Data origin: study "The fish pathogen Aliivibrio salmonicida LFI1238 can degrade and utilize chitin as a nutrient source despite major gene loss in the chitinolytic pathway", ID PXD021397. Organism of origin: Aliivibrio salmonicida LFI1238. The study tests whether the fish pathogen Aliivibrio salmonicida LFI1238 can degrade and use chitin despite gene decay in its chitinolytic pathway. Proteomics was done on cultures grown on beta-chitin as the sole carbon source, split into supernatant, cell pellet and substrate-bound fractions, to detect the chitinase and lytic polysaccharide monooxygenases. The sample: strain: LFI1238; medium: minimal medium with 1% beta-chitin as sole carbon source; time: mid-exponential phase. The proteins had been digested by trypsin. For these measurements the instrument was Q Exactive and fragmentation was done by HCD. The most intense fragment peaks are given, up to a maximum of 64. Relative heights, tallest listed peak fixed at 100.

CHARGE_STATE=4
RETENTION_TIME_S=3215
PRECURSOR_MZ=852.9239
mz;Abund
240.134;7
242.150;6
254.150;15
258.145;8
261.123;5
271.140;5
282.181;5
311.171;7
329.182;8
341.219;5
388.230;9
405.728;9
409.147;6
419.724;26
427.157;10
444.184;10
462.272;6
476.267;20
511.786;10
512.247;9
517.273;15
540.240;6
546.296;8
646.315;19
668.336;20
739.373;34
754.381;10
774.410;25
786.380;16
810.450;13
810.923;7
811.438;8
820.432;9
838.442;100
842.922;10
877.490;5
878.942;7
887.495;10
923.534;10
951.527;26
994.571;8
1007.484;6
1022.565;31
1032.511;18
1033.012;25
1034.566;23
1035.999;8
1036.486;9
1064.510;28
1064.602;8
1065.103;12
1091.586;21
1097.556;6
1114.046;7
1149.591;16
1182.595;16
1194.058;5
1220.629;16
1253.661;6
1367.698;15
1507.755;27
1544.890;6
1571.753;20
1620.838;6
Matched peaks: y3 388.230; y4 517.273; y5 646.315; y6 774.410; y7 887.495; y8 1034.566; y9 1149.591; y10 1220.629; y11 1367.698; y13 1571.753; y13++ 786.380; y14++ 842.922; y18++ 1007.484; y19++ 1035.999; y20++ 1064.510; y21++ 1114.046; y22++ 1194.058; b6 668.336; b7 739.373; b8 838.442; b8++ 419.724; b9 951.527; b9++ 476.267; b10 1022.565; b10++ 511.786; b11 1182.595; y13-CH4SO 1507.755; y13-CH4SO++ 754.381; y14-CH4SO 1620.838; y14-CH4SO++ 810.923; y20-CH4SO++ 1032.511; b8-H2O 820.432; a8 810.450; a9 923.534; a10 994.571; int. KE-H2O 240.134; int. AIG 242.150; int. KE 258.145; int. VGGG 271.140; y20-CH4SO++ 13C 1033.012
Best match: EGRLPDAVIAC(cam)VGGGSNAIGM(ox)FADFIKEENVR
Assignment confidence: very strong
Mods: carbamidomethylation on C11 and oxidation on M21
Mass error: +1.8 ppm
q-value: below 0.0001
Protein match: Tryptophan synthase beta chain (trpB, B6EJA3)
Residues: 219-250
Precursor neutral mass: 3407.666 Da
Order not shown by the fragments: E1-D6, G15-A18, G20-M21, N30-R32